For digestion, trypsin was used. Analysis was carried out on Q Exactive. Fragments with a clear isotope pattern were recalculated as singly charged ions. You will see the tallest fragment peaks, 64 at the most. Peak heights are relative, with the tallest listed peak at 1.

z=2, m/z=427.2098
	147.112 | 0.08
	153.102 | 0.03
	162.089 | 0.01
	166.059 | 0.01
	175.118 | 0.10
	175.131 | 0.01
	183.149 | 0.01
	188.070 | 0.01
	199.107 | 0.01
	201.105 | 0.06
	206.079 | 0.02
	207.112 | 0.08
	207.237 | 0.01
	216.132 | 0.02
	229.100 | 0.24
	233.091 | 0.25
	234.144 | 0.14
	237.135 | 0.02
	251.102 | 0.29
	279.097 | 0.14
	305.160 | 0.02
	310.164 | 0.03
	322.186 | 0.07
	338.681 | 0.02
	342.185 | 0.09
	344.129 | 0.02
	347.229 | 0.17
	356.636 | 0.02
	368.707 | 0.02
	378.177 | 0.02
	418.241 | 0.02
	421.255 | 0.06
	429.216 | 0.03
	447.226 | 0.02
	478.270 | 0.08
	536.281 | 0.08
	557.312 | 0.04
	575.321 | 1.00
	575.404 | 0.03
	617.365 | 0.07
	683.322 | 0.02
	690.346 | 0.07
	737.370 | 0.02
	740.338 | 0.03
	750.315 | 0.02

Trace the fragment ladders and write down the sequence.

For the precursor at m/z 427.2098 in charge state 2+, the neutral mass is 852.405 Da.

y series, C-terminal end first, starting from the mass of water plus a proton (19.018):
y1 147.112: +128.094 = K
y2 234.144: +87.032 = S
y3 347.229: +113.085 = L/I
y4 478.270: +131.041 = M
y5 575.321: +97.051 = P
y6 690.346: +115.025 = D
Last y -> MH+ (whole peptide): 163.07 = Y

Peptide: YDPMISK | calculated mass: 852.405 Da. The mass differences alone cannot distinguish L from I.

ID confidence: firm, 99%
Interpreted peaks:
147.112	y1
201.105	int(PM-CO)
216.132	y2-H2O
229.100	int(PM)
234.144	y2
251.102	a2
279.097	b2
342.185	int(PMI)
344.129	int(DPM)
347.229	y3
429.216	int(PMIS)
478.270	y4
557.312	y5-H2O
575.321	y5
690.346	y6